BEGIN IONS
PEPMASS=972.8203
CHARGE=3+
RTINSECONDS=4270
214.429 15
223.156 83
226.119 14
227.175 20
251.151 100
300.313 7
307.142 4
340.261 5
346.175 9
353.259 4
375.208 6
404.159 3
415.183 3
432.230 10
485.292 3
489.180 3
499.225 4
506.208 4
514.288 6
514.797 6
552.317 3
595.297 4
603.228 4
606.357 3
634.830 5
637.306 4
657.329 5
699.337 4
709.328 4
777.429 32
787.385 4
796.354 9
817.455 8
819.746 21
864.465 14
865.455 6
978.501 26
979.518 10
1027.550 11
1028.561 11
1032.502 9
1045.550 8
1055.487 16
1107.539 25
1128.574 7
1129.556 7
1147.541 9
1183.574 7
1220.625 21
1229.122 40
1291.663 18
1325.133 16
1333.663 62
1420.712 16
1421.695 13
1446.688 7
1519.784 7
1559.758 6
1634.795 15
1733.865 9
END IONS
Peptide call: HLPSSDSMSLKVDVEALENSPGATYIR 0.99
Elemental formula: C125H202N34O44S | Precursor mass error: +1.9 ppm | Intensity explained: 63% | Cleavages seen: 15 of 26 | Protein: Signal recognition particle subunit SRP72 (Srp72, F8VQC1) | Residues: 505-531 | Taxon: Mus musculus | Neutral mass: 2915.439 Da
Ion assignments:
m/z 223.156: a2
m/z 226.119: PGA internal
m/z 251.151: b2
m/z 415.183: DVEA internal
m/z 552.317: y4
m/z 637.306: b6
m/z 699.337: b13^2
m/z 777.429: y7
m/z 864.465: y8
m/z 978.501: y9
m/z 979.518: y18-NH3^2
m/z 1055.487: b10
m/z 1107.539: y10
m/z 1147.541: b22^2
m/z 1183.574: b11
m/z 1220.625: y11
m/z 1291.663: y12
m/z 1325.133: y25-NH3^2
m/z 1333.663: y25^2
m/z 1420.712: y13
m/z 1519.784: y14
m/z 1634.795: y15
m/z 1733.865: y16

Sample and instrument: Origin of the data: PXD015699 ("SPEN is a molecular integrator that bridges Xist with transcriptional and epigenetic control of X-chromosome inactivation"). Sample species: Mus musculus. Sample conditions: material: nuclear extract; extract: GFP-trap immunoprecipitate. Digestion enzyme: trypsin. Note that the data were acquired on Q Exactive HF-X with HCD fragmentation.